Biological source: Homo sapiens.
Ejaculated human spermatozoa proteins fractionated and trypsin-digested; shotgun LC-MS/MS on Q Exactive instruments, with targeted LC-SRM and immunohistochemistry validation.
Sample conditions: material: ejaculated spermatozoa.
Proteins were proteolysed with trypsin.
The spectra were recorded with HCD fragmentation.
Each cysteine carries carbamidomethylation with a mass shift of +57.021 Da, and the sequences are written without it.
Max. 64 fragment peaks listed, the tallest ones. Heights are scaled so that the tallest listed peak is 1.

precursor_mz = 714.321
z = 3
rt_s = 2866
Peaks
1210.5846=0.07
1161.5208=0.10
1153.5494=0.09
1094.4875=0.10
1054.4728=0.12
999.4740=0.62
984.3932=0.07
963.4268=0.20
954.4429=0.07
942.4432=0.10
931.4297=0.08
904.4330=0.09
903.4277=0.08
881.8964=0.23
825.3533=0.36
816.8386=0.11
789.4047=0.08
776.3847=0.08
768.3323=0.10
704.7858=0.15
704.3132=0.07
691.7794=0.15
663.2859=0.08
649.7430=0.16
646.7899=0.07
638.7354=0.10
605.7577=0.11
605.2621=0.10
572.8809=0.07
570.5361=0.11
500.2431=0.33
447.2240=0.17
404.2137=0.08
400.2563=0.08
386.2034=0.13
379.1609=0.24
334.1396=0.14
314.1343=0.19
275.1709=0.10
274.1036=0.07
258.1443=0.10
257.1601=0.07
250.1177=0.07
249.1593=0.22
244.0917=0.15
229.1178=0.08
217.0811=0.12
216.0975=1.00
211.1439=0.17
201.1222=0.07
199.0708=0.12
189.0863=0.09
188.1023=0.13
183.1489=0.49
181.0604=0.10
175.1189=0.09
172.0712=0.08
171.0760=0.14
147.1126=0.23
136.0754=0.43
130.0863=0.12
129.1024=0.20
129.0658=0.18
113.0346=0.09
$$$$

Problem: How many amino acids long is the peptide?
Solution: Its length is 17 residues.

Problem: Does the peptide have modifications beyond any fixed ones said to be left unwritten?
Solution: Yes. What should be reported: deamidation on N11.

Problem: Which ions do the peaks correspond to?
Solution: 147.1126 -> y1 +K, 275.1709 -> y2 +Q, 404.2137 -> y3 +E, 789.4047 -> y6 +EQK, 904.4330 -> y7 +N[+0.9840], 1161.5208 -> y9 +EQ, 646.7899 -> y10²⁺ +M, 768.3323 -> y12²⁺ +EN, 825.3533 -> y13²⁺ +N, 881.8964 -> y14²⁺ +I, 963.4268 -> y15²⁺ +Y, 216.0975 -> b2 +TN, 379.1609 -> b3 +Y, 129.1024 -> y1-H2O, 130.0863 -> y1-NH3, 257.1601 -> y2-H2O, 258.1443 -> y2-NH3, 386.2034 -> y3-H2O, 816.8386 -> y13-NH3²⁺, 199.0708 -> b2-NH3, 188.1023 -> a2, 244.0917 -> internal NE, 136.0754 -> imm. Y

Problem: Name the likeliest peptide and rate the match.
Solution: TNYINENMEQN[+0.9840]EQKEQK [0.95]

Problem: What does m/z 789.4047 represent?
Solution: Ion: y6. m/z: 789.4047. Corresponds to the last 6 residues (EQKEQK), charge 1+.

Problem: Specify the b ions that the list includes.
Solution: b2 and b3.

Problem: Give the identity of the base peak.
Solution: m/z 216.0975, ion b2, the first 2 residues (TN), charge 1+.